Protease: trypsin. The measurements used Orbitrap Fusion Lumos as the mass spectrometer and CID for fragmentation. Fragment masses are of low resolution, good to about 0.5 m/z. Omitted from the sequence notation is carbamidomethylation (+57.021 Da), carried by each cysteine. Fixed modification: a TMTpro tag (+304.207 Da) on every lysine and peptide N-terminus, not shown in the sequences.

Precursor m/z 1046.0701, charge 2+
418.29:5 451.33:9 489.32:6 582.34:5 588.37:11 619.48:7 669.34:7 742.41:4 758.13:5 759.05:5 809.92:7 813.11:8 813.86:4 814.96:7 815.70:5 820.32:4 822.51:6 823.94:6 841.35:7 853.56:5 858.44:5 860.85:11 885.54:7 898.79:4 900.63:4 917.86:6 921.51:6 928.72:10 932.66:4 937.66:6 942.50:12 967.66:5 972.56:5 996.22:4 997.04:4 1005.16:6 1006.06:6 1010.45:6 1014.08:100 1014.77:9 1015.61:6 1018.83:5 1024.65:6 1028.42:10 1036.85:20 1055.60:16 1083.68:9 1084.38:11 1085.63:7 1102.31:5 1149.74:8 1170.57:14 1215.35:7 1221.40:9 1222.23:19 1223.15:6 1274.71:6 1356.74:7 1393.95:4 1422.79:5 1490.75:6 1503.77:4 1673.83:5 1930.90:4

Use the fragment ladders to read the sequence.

Taking the precursor at m/z 1046.0701 with its charge of 2+, we get a neutral mass of 2090.126 Da.

y ions in order from the C-terminus, measured from water plus a proton (19.018):
y1 451.33: +432.31 = K(+304.21)
y2 582.34: +131.01 = M
y3 669.34: +87.00 = S
y5 885.54: +216.20 = maybe D + T, or E + S; order not shown
y6 942.50: +56.96 = G
y7 1055.60: +113.10 = L/I
y8 1170.57: +114.97 = D
y? 1356.74: +186.17 = maybe W, or A + D, or E + G, or S + V; order not shown
y? 1503.77: +147.03 = a gap consistent with F, or M(+15.99)
y? 1673.83: +170.06 = maybe A + V, or G + L/I; order not shown
Remainder from the last y ion to MH+: 417.30 = L/I with the terminal +304.21

Starting from a proton (1.007), the b series reads from the N-terminus:
b1 418.29: +417.28 = L/I with the terminal +304.21
b2 489.32: +71.03 = A
b3 588.37: +99.05 = V
b5 822.51: +234.14 = maybe A + Y, or F + S, or H + P, or M(+15.99) + S; order not shown
b6 921.51: +99.00 = V
b8 1149.74: +228.23 = maybe D + L/I, or E + V, or M + P, or N + N; order not shown
b? 1422.79: +273.05 = maybe C(+57.02) + L/I, or S + W; order not shown
Step from the last b ion to MH+ less water: 650.33 = an unread stretch

b 822.51 plus y 1356.74 differs from the neutral mass plus two protons by 87.11 = S

Combined: LAV{147.03}SVDLG{216.20}SMK. These steps give only the mass of each gap. Each L may be isoleucine.

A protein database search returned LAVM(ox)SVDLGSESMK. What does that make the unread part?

147.03 = M(ox) (calculated 147.035)
216.20 = SE (calculated 216.075)
Peptide mass: 2090.125 Da (calculated).

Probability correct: 99%
Assigned peaks: y1 = 451.33; y2 = 582.34; y3 = 669.34; y5 = 885.54; y6 = 942.50; y7 = 1055.60; y8 = 1170.57; y10 = 1356.74; y11 = 1503.77; y13 = 1673.83; b1 = 418.29; b2 = 489.32; b3 = 588.37; b5 = 822.51; b6 = 921.51; b8 = 1149.74; b11 = 1422.79; precursor-H2O(2+) = 1036.85